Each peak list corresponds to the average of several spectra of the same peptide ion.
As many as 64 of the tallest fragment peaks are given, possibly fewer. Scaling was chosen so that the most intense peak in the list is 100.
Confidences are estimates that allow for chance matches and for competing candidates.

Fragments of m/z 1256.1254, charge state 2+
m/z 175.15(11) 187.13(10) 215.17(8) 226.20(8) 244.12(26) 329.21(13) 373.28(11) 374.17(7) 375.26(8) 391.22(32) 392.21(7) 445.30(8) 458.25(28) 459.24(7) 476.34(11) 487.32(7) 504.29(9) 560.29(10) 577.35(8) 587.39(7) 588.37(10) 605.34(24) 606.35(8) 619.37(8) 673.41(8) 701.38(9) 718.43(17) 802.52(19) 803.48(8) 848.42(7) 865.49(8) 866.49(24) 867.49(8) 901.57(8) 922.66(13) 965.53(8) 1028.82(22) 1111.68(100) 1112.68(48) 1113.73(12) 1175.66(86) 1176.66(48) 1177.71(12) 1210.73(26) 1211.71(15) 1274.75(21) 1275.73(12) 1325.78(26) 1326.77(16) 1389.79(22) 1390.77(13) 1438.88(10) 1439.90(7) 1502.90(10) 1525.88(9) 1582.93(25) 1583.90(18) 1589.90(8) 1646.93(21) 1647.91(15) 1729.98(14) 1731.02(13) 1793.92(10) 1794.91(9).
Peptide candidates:
#1 DVNEFLFGSLDVPLVNM(+15.99)ETSLR	0.99
Modifications: oxidation on M17
Elemental formula: C111H175N27O37S
Bonds covered: 15 of 21
Interpreted peaks: 1175.66 y10; 1176.66 y10 M+1; 458.25 b4; 605.34 b5 or y5; 866.49 y7; 1389.79 y12; 1274.75 y11; 1646.93 y15; 718.43 b6; 1647.91 y15 M+1; 329.21 b3; 922.66 b8; 1390.77 y12 M+1; 1275.73 y11 M+1; 476.34 y4; 175.15 y1; 1793.92 y16; 187.13 a2; 1502.90 y13; 588.37 b5-NH3 or y5-NH3; 1794.91 y16 M+1; 701.38 b6-NH3; 867.49 y7 M+1; 965.53 y8; 215.17 b2; 865.49 b7; 577.35 a5; 375.26 y3; 1589.90 y14

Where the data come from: The sample under study is from Zea mays. Fragmentation by HCD. Fragment masses are of low resolution, good to about 0.5 m/z.